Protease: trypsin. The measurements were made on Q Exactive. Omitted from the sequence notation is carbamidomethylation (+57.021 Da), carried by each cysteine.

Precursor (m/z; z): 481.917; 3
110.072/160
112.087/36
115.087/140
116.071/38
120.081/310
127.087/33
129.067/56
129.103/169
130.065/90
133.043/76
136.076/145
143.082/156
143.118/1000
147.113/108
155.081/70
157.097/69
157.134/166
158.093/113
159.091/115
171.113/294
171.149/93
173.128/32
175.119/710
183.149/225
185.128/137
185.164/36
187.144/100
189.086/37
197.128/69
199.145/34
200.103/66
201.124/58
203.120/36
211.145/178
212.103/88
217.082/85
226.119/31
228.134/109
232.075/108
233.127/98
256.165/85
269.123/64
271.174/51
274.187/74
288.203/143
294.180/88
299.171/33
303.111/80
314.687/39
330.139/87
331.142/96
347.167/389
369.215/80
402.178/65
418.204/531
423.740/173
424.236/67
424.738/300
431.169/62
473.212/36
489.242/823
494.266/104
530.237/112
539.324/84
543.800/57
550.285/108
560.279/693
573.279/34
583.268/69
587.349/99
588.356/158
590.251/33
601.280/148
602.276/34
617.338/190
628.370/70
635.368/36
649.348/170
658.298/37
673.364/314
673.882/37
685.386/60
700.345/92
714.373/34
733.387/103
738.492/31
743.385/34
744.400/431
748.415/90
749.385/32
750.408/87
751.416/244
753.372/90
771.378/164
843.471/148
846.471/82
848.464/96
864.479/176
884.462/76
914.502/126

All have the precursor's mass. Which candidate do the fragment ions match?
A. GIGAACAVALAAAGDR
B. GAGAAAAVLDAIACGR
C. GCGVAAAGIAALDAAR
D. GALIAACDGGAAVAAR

Answer: A, GIGAACAVALAAAGDR.

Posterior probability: 99%
Explained peaks:
| m/z | ion |
|---|---|
| 143.118 | a2 |
| 489.242 | y5 |
| 175.119 | y1 |
| 560.279 | y6 |
| 418.204 | y4 |
| 744.400 | y8 |
| 347.167 | y3 |
| 673.364 | y7 |
| 171.113 | b2 |
| 157.134 | int(AL-CO) |
| 771.378 | b9 |
| 143.082 | int(AA) |
| 843.471 | y9 |
| 601.280 | b7 |
| 115.087 | int(AA-CO) |
| 185.128 | int(AL) |
| 914.502 | y10 |
| 158.093 | y1-NH3 |
| 530.237 | b6 |
| 228.134 | b3 |
| 232.075 | int(AC) |
| 331.142 | int(CAV) |
| 700.345 | b8 |
| 753.372 | b9-H2O |
| 330.139 | y3-NH3 |
| 256.165 | int(ALA) |
| 303.111 | int(AAC) |
| 133.043 | immonium C(cam) |
| 884.462 | b10 |
| 583.268 | b7-H2O |
| 200.103 | int(GAA) |
| 402.178 | int(ACAV) |
| 129.067 | int(GA) |
| 271.174 | a4 |
| 112.087 | immonium R-NH3 |
| 743.385 | a9 |
| 573.279 | a7 |
| 299.171 | b4 |